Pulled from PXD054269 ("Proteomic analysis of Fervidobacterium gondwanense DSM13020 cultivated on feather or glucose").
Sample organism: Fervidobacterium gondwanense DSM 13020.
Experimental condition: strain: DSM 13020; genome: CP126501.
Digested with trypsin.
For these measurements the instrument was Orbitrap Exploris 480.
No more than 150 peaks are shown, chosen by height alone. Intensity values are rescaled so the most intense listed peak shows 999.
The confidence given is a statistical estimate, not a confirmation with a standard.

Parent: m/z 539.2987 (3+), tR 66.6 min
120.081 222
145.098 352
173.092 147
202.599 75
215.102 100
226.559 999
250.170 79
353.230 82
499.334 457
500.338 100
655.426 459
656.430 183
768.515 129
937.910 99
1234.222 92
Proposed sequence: TAQDVADFLGVPVRK
Confidence: very likely, 90%
Competing matches: nothing close
Calculated mass: 1614.8730 Da
Precursor error: +0.8 ppm
Explained intensity: 65%
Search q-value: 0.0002
Source protein: Proline--tRNA ligase (proS, A0A1M7T4W5)
Location: 261-275
Protein's organism: Fervidobacterium gondwanense
Neutral mass: 1614.874 Da
Order not fixed by the main ion series: T1-A2, Q3-F8, G10-V11, P12-K15
Annotated peaks:
120.081  imm. F
145.098  a2
173.092  b2
215.102  int. DV
250.170  y4++
353.230  int. PVR
499.334  y4
500.338  y4 isotope
655.426  y6
656.430  y6 isotope
768.515  y7